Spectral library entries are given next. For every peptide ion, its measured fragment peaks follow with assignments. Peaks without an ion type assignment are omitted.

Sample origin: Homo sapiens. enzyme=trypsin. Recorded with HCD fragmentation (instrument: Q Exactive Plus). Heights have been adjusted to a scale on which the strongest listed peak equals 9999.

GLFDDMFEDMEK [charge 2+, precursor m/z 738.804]
<pre>
    104.05	655 "imm M"
    120.08	9999 "imm F"
    129.10	379 "y1-18"
    130.09	482 "y1-17"
    143.12	3012 "a2"
    147.11	574 "y1"
    171.11	618 "b2"
    263.10	711 "int(FD)"
    378.13	637 "int(FDD)"
    407.19	543 "y3"
    522.22	554 "y4"
    798.33	815 "y6"
    929.38	705 "y7"
    1159.42	545 "y9"
</pre>
Chance of being right: 0.99

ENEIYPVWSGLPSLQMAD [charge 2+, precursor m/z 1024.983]
<pre>
    101.07	2489 "imm Q"
    102.06	1438 "a1"
    104.05	1243 "imm M"
    136.08	3298 "imm Y"
    159.09	1395 "imm W"
    205.08	1844 "y2"
    226.08	2561 "b2-18"
    244.09	3005 "b2"
    280.16	1656 "int(LPS-18)"
    298.17	1098 "int(LPS)"
    329.18	1166 "int(SLQ)"
    331.14	512 "int(WSG)"
    336.12	582 "y3"
    355.12	5707 "b3-18"
    357.18	1737 "int(NEI)"
    373.14	9237 "b3"
    383.21	632 "int(PVW)"
    426.23	6967 "int(PSLQ)"
    446.17	1214 "y4-18"
    464.18	1357 "y4"
    468.21	2956 "b4-18"
    470.24	526 "int(PVWS)"
    486.22	3332 "b4"
    557.28	2746 "int(PSLQM)"
    621.28	1234 "a5"
    628.31	2237 "int(PSLQMA)"
    640.34	4487 "int(PVWSGL)"
    649.28	1617 "b5"
    743.34	964 "y7-18"
    744.33	548 "y7-17"
    761.35	9999 "y7"
    1000.48	507 "y10-18"
</pre>
Chance of being right: 0.99

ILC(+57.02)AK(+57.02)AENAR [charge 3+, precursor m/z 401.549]
<pre>
    102.06	199 "imm E"
    112.09	231 "imm R-17"
    133.04	1966 "imm C(cam)"
    158.09	654 "y1-17"
    175.12	2383 "y1"
    199.18	5200 "a2"
    204.08	2461 "int(C(+57.02)A-28)"
    227.18	956 "b2"
    232.08	701 "int(C(+57.02)A)"
    246.16	705 "y2"
    257.16	166 "int(AK(+57.02))"
    274.12	1683 "int(LC(+57.02))"
    343.17	251 "y3-17"
    360.20	1918 "y3"
    373.20	2080 "y6(2+)"
    408.72	2981 "y7(2+)"
    479.73	1610 "y8-18(2+)"
    480.22	2929 "y8-17(2+)"
    488.23	173 "int(C(+57.02)AK(+57.02)A)"
    488.73	9999 "y8(2+)"
    536.76	206 "y9-17(2+)"
    543.25	142 "y5-17"
    545.28	4170 "y9(2+)"
    560.28	7944 "y5"
    745.40	3657 "y6"
    816.43	3427 "y7"
</pre>
Chance of being right: 0.90